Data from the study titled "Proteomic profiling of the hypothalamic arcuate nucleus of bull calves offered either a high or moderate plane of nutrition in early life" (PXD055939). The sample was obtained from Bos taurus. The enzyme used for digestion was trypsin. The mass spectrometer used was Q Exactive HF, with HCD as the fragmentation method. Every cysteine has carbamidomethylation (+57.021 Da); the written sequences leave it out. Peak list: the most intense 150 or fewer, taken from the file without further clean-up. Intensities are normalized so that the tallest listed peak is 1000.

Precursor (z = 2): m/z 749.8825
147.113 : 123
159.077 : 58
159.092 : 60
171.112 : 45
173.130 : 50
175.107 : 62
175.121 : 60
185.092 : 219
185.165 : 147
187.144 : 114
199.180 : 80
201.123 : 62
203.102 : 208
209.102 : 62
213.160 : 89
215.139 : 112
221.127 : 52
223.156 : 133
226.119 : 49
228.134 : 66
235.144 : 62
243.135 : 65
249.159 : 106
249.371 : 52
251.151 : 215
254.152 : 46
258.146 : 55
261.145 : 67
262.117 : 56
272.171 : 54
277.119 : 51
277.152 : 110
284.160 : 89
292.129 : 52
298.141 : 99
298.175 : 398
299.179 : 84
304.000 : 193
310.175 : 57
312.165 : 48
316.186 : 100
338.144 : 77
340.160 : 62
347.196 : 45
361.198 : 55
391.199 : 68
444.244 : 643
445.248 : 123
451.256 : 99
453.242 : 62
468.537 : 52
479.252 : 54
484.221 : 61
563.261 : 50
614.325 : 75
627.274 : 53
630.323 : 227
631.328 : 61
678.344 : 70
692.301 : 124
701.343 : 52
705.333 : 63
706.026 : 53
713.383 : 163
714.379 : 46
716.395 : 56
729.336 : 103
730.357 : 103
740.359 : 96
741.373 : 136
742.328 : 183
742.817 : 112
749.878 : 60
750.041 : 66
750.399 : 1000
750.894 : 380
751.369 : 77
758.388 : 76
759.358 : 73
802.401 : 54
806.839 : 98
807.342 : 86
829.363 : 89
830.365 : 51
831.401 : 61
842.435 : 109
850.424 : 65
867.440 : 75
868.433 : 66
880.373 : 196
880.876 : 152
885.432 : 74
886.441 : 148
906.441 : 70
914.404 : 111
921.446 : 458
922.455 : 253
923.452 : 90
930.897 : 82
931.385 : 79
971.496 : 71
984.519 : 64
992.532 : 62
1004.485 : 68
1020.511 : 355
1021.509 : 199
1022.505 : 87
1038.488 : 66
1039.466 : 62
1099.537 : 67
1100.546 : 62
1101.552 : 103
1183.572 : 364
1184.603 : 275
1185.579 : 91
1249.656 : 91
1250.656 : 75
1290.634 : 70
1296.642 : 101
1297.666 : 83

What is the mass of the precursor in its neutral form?
It is 1497.750 Da, since (m/z − 1.00728) × 2 gives that value.

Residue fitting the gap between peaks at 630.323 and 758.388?
Observed difference: 128.065. Matching residue: glutamine (Q). Residue mass: 128.059.

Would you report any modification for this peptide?
Nope.

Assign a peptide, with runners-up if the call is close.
{"TTIYVYQWPAEK": "99%"}

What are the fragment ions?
[(147.113, "y1"), (347.196, "y3"), (444.244, "y4"), (630.323, "y5"), (758.388, "y6"), (921.446, "y7"), (1020.511, "y8"), (1183.572, "y9"), (1296.642, "y10"), (203.102, "b2"), (316.186, "b3"), (479.252, "b4"), (741.373, "b6"), (258.146, "y2-H2O"), (185.092, "b2-H2O"), (298.175, "b3-H2O"), (1038.488, "b8-NH3"), (175.107, "a2"), (451.256, "a4"), (713.383, "a6"), (749.878, "precursor 2+"), (298.141, "internal-PAE"), (391.199, "internal-VYQ"), (484.221, "internal-WPAE"), (159.092, "imm(W)"), (299.179, "b3-H2O 13C"), (445.248, "y4 13C"), (631.328, "y5 13C"), (922.455, "y7 13C"), (923.452, "y7 13C2"), (1021.509, "y8 13C"), (1022.505, "y8 13C2")]

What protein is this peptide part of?
apyrase (ENTPD3, A0A3Q1MDD8), residues 68 to 79.

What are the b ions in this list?
b2, b3, b4 and b6.

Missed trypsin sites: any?
No, none.